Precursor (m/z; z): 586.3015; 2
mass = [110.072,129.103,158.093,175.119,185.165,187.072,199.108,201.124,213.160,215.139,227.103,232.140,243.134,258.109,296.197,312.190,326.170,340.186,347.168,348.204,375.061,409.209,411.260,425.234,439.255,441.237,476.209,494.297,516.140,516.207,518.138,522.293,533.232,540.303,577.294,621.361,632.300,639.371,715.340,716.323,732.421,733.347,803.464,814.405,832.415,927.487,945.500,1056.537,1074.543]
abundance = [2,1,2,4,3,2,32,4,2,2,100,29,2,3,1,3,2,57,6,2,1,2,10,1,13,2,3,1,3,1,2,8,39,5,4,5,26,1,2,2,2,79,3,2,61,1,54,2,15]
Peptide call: PEIVTVGEDGR (99%)
Modified residues: none
Molecular formula: C49H82N14O19
Monoisotopic mass: 1170.5881 Da
Share of listed intensity explained: 95%
Bonds covered: 10 of 10
Protein's organism: Homo sapiens
Neutral mass: 1170.588 Da
Order not shown by the fragments: none
Fragment ions:
| m/z | ion |
|---|---|
| 227.103 | b2 |
| 733.347 | y7 |
| 832.415 | y8 |
| 340.186 | b3 |
| 945.500 | y9 |
| 533.232 | y5 |
| 199.108 | a2 |
| 232.140 | y2 |
| 632.300 | y6 |
| 1074.543 | y10 |
| 439.255 | b4 |
| 411.260 | a4 |
| 522.293 | b5-H2O |
| 347.168 | y3 |
| 540.303 | b5 |
| 621.361 | b6-H2O |
| 175.119 | y1 |
| 201.124 | internal-VT |
| 577.294 | precursor-H2O++ |
| 185.165 | internal-IV-CO |
| 476.209 | y4 |
| 312.190 | a3 |
| 1056.537 | y10-H2O |
| 215.139 | internal-EI-CO |
| 716.323 | y7-NH3 |
| 213.160 | internal-IV |
| 243.134 | internal-EI |
| 715.340 | y7-H2O |
| 814.405 | y8-H2O |
| 187.072 | internal-GE |
| 158.093 | y1-NH3 |
| 927.487 | y9-H2O |
| 639.371 | b6 |
| 516.207 | y5-NH3 |

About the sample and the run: Sample: Homo sapiens. Fragmentation | HCD.